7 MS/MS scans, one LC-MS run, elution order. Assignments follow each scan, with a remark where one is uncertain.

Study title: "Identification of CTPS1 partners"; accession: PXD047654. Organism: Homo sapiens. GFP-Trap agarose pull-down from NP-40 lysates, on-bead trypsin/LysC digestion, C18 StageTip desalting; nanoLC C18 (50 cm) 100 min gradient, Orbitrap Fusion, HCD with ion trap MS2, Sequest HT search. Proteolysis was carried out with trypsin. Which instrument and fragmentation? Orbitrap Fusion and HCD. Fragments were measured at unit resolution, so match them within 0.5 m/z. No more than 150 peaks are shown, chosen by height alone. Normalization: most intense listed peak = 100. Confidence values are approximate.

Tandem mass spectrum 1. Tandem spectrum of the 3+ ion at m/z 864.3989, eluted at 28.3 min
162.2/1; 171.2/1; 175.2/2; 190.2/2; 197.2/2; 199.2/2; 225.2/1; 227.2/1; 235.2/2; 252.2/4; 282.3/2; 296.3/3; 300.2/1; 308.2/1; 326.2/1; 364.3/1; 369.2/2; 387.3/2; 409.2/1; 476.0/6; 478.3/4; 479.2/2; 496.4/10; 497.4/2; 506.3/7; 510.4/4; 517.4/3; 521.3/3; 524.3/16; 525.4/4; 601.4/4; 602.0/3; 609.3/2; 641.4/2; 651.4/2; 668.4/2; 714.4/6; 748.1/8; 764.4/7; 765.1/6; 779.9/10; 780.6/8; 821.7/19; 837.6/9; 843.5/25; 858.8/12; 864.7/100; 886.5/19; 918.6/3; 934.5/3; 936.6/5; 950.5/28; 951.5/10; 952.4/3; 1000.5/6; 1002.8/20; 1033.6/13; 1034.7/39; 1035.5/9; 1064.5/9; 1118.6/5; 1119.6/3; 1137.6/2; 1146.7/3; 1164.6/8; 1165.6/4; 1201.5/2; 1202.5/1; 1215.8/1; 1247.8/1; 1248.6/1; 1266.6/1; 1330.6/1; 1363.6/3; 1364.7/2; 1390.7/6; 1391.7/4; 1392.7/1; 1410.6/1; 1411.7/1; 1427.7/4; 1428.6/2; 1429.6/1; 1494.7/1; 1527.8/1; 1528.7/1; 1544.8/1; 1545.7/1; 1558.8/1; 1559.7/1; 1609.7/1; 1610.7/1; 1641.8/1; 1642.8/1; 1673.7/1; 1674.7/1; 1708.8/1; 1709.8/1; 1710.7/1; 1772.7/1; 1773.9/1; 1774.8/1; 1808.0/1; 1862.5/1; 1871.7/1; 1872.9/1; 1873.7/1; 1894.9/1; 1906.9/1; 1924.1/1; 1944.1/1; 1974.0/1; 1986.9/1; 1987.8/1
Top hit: PTTSHPVVVDMPEHNPGQM[+15.9949]GGTMR - strong, 95%
Chemical formula: C107H171N33O36S3 | Monoisotopic mass: 2590.1727 Da | Backbone bonds with an ion: 16 of 23
Matched peaks: 175.2 [y1]; 521.3 [y5]; 668.4 [y6]; 950.5 [y9]; 476.0 [y9^2+]; 1064.5 [y10]; 1201.5 [y11]; 601.4 [y11^2+]; 1330.6 [y12]; 1427.7 [y13]; 714.4 [y13^2+]; 779.9 [y14^2+]; 1673.7 [y15]; 837.6 [y15^2+]; 936.6 [y17^2+]; 1034.7 [y19^2+]; 1247.8 [y23^2+]; 199.2 [b2]; 300.2 [b3]; 387.3 [b4]; 524.3 [b5]; 918.6 [b9]; 1033.6 [b10]; 517.4 [b10^2+]; 1164.6 [b11]; 1390.7 [b13]; 1527.8 [b14]; 764.4 [b14^2+]; 510.4 [b14^3+]; 1641.8 [b15]; 821.7 [b15^2+]; 651.4 [y6-NH3]; 1137.6 [y21-H2O^2+]; 282.3 [b3-H2O]; 369.2 [b4-H2O]; 506.3 [b5-H2O]; 171.2 [a2]; 496.4 [a5]; 858.8 [p-H2O^3+]; 525.4 [b5 13C]; 951.5 [y9 13C]; 1165.6 [b11 13C]; 1202.5 [y11 13C]; 1391.7 [b13 13C]; 1428.6 [y13 13C]; 1528.7 [b14 13C]; 1642.8 [b15 13C]; 1674.7 [y15 13C]

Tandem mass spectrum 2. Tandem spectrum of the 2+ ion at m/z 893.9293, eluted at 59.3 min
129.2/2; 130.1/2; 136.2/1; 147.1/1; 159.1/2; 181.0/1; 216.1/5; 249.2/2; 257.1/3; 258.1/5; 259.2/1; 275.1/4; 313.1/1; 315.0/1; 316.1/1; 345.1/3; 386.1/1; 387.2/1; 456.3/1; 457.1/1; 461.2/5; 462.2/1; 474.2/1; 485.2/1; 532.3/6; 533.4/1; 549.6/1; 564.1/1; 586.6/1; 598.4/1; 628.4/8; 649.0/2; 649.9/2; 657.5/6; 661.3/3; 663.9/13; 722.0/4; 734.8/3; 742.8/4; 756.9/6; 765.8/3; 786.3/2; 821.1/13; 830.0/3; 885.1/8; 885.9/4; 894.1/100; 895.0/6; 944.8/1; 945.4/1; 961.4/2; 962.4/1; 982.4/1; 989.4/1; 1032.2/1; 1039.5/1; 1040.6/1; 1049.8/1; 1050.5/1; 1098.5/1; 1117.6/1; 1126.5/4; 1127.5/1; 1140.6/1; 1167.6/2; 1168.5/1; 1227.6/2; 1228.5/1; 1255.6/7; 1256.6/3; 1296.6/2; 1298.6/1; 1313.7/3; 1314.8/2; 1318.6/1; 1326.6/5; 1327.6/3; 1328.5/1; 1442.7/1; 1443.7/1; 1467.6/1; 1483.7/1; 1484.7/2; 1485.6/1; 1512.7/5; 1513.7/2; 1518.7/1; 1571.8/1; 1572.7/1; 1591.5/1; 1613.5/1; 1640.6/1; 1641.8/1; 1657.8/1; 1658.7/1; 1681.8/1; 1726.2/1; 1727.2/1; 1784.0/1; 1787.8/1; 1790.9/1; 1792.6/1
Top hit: SQEEPVRYHEAWQK - very strong, 99%
Chemical formula: C79H115N23O25 | Monoisotopic mass: 1785.8434 Da | Backbone bonds with an ion: 11 of 13
Matched peaks: 147.1 [y1]; 275.1 [y2]; 461.2 [y3]; 532.3 [y4]; 661.3 [y5]; 961.4 [y7]; 1117.6 [y8]; 1313.7 [y10]; 657.5 [y10^2+]; 1442.7 [y11]; 722.0 [y11^2+]; 1571.8 [y12]; 786.3 [y12^2+]; 216.1 [b2]; 345.1 [b3]; 474.2 [b4]; 989.4 [b8]; 1126.5 [b9]; 1255.6 [b10]; 628.4 [b10^2+]; 1326.6 [b11]; 663.9 [b11^2+]; 1512.7 [b12]; 756.9 [b12^2+]; 1640.6 [b13]; 821.1 [b13^2+]; 129.2 [y1-H2O]; 257.1 [y2-H2O]; 258.1 [y2-NH3]; 1296.6 [y10-NH3]; 1681.8 [y13-H2O]; 456.3 [b4-H2O]; 457.1 [b4-NH3]; 1098.5 [a9]; 1298.6 [a11]; 1484.7 [a12]; 885.1 [p-H2O^2+]; 136.2 [Y immonium]; 159.1 [W immonium]; 462.2 [y3 13C]; 533.4 [y4 13C]; 962.4 [y7 13C]; 1127.5 [b9 13C]; 1256.6 [b10 13C]; 1314.8 [y10 13C]; 1327.6 [b11 13C]; 1443.7 [y11 13C]; 1513.7 [b12 13C]; 1572.7 [y12 13C]; 1641.8 [b13 13C]

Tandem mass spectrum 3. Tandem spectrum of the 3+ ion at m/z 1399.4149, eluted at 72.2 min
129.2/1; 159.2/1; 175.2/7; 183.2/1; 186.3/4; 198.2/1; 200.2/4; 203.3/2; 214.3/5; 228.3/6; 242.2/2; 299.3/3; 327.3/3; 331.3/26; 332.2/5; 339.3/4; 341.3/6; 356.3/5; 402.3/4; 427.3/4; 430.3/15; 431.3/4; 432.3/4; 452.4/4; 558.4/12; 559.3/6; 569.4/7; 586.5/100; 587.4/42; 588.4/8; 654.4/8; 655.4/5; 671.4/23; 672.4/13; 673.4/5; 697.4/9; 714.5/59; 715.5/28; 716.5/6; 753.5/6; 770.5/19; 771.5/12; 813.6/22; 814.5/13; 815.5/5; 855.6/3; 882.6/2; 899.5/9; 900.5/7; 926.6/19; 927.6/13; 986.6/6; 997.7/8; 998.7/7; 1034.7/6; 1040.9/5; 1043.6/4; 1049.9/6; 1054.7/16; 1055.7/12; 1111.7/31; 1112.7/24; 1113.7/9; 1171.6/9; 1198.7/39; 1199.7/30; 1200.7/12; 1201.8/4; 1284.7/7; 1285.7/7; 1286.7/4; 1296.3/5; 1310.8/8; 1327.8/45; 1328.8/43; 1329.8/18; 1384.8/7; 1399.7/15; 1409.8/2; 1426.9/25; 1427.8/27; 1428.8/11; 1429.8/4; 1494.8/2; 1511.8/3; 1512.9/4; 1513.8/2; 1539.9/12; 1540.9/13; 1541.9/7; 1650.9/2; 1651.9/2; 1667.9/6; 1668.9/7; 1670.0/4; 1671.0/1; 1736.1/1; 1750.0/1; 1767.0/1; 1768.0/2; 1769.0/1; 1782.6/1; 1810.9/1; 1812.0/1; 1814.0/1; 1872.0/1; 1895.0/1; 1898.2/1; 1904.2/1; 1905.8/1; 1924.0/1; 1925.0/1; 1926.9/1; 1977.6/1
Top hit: none found

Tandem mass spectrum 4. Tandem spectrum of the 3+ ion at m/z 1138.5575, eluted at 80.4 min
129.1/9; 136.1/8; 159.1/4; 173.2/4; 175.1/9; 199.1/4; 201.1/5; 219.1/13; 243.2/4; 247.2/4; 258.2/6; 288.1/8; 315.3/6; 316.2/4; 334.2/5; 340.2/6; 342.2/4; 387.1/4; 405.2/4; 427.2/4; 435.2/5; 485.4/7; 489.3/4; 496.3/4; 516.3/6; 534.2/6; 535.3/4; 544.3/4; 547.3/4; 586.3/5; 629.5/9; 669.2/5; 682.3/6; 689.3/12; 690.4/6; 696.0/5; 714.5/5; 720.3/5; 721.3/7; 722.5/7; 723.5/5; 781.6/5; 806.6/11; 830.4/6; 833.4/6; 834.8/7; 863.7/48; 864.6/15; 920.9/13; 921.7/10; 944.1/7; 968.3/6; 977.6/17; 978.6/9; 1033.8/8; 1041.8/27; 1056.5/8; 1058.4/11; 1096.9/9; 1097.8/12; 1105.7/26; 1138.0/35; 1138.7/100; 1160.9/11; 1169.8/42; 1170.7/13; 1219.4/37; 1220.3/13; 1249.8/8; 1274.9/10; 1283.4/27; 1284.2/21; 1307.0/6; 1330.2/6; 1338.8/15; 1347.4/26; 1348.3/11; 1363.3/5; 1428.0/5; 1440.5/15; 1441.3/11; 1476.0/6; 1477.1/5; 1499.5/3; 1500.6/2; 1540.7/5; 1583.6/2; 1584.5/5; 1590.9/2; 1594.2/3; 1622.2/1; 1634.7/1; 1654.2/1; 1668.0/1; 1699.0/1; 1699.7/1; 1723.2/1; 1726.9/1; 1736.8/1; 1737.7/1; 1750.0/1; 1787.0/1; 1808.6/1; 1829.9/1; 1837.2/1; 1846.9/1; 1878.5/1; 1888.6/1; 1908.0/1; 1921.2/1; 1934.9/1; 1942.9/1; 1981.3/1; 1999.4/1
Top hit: FVSEAWQQVQ[+0.9840]QQLDGGPAGEGGPRPVQYVER - very weak, 25%; alternatively FVSEAWQQVQQQ[+0.9840]LDGGPAGEGGPRPVQYVER - very weak, 25%; alternatively FVSEAWQQVQQ[+0.9840]QLDGGPAGEGGPRPVQYVER - very weak, 20%; alternatively FVSEAWQQ[+0.9840]VQQQLDGGPAGEGGPRPVQYVER - very weak, 15%
Matched peaks (top candidate): 175.1 [y1]; 629.5 [y11^2+]; 722.5 [y13^2+]; 806.6 [y15^2+]; 834.8 [y16^2+]; 863.7 [y17^2+]; 920.9 [y18^2+]; 977.6 [y19^2+]; 1041.8 [y20^2+]; 1105.7 [y21^2+]; 1169.8 [y22^2+]; 1219.4 [y23^2+]; 1283.4 [y24^2+]; 1347.4 [y25^2+]; 1440.5 [y26^2+]; 1540.7 [y28^2+]; 1584.5 [y29^2+]; 247.2 [b2]; 334.2 [b3]; 534.2 [b5]; 720.3 [b6]; 1274.9 [y24-H2O^2+]; 1338.8 [y25-H2O^2+]; 516.3 [b5-H2O]; 830.4 [b7-H2O]; 219.1 [a2]; 435.2 [a4]; 1096.9 [y21-H2O^2+ or y21-NH3^2+]; 136.1 [Y immonium]; 159.1 [W immonium]

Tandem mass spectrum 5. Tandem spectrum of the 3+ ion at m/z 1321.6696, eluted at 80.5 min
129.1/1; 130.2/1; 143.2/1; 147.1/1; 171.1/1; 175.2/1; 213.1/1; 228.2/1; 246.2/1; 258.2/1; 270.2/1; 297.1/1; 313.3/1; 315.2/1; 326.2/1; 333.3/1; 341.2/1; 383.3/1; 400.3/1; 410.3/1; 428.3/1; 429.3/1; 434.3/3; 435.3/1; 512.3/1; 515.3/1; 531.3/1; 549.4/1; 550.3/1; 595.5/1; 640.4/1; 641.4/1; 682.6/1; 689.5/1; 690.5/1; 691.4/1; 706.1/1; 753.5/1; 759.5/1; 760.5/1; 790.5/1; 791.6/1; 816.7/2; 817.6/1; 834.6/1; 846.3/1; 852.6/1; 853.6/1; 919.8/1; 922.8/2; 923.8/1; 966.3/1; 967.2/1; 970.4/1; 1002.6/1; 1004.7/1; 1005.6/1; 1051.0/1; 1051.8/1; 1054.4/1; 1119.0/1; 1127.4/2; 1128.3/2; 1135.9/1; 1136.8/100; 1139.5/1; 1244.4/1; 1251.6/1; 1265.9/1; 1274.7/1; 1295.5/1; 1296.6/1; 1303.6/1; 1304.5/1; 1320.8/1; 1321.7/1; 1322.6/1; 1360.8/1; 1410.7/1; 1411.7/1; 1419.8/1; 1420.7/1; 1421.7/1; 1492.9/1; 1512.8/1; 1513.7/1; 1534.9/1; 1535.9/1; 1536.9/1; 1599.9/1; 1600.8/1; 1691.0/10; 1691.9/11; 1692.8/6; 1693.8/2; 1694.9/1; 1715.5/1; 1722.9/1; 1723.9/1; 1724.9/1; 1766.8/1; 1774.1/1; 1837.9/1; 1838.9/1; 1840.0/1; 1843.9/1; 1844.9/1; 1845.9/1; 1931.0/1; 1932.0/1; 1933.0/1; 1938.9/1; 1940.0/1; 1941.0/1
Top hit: VQISSQNPPPSPM[+15.9949]PGRIAATPAGSRTQHLEGTGTFTTR as its M+1 isotope - very weak, 35%
Matched peaks: nothing assigned

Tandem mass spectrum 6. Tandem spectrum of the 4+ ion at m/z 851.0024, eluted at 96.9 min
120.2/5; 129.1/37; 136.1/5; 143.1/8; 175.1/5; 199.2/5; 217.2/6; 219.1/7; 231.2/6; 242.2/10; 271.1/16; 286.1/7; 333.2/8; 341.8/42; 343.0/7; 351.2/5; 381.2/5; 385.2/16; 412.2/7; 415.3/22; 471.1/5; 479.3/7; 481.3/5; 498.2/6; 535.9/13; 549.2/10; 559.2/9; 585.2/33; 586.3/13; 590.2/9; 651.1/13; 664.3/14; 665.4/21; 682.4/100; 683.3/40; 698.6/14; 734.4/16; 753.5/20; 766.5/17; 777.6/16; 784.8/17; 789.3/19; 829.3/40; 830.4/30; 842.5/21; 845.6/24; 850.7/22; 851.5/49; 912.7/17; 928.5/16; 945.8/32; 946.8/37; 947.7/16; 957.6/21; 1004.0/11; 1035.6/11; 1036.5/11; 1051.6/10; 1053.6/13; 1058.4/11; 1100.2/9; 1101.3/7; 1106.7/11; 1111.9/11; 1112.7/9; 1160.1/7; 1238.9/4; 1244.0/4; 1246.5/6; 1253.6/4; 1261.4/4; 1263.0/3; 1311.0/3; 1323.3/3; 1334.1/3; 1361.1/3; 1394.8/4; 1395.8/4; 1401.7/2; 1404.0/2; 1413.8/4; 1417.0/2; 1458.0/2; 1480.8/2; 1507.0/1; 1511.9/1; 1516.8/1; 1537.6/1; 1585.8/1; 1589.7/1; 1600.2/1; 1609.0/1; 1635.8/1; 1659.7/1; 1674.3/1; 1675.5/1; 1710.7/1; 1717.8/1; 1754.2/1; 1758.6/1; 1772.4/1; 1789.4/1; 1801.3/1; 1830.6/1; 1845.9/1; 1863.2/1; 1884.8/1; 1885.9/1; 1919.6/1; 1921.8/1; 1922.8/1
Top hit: no reliable match

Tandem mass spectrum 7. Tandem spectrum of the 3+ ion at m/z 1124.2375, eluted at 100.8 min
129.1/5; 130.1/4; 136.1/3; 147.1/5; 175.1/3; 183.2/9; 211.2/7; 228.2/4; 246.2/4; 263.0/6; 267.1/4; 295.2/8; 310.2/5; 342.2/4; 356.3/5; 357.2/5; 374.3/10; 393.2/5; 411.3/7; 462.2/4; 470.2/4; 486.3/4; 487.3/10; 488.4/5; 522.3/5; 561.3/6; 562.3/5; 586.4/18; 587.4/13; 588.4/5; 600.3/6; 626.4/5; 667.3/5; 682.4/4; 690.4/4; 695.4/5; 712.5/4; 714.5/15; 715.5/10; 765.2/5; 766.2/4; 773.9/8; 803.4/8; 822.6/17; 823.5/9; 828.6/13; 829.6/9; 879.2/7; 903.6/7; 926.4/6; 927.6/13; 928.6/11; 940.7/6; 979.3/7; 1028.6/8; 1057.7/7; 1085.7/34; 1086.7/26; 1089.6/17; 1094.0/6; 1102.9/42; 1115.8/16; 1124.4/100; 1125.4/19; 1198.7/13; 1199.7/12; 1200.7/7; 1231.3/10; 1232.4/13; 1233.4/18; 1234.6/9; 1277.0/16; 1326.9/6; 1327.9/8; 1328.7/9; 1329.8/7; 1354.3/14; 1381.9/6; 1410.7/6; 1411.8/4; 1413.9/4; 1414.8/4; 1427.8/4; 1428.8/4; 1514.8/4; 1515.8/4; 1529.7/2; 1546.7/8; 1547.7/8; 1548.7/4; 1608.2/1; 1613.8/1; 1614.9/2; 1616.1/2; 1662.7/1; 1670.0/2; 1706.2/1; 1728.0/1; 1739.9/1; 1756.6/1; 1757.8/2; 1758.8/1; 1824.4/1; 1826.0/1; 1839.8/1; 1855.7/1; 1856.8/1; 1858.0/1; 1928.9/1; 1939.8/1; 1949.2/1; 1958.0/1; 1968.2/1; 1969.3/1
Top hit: FFVDGQ[+0.9840]WTHDPSEPIVTSQLGTVNNIIQVK - strong, 85%; alternatively FFVDGQWTHDPSEPIVTSQ[+0.9840]LGTVNNIIQVK - very weak, 5%
Chemical formula: C153H232N38O48 | Monoisotopic mass: 3369.6881 Da | Backbone bonds with an ion: 16 of 29
Matched peaks (top candidate): 147.1 [y1]; 246.2 [y2]; 374.3 [y3]; 487.3 [y4]; 714.5 [y6]; 828.6 [y7]; 927.6 [y8]; 1028.6 [y9]; 1085.7 [y10]; 1198.7 [y11]; 1326.9 [y12]; 1413.9 [y13]; 1514.8 [y14]; 1613.8 [y15]; 295.2 [b2]; 695.4 [b6]; 1757.8 [b15]; 1856.8 [b16]; 1958.0 [b17]; 129.1 [y1-H2O]; 228.2 [y2-H2O]; 356.3 [y3-H2O]; 357.2 [y3-NH3]; 903.6 [y17-H2O^2+]; 1529.7 [b13-H2O]; 267.1 [a2]; 667.3 [a6]; 829.6 [y7 13C]; 1086.7 [y10 13C]; 1199.7 [y11 13C]; 1414.8 [y13 13C]; 1515.8 [y14 13C]; 1614.9 [y15 13C]; 1758.8 [b15 13C]; 1858.0 [b16 13C]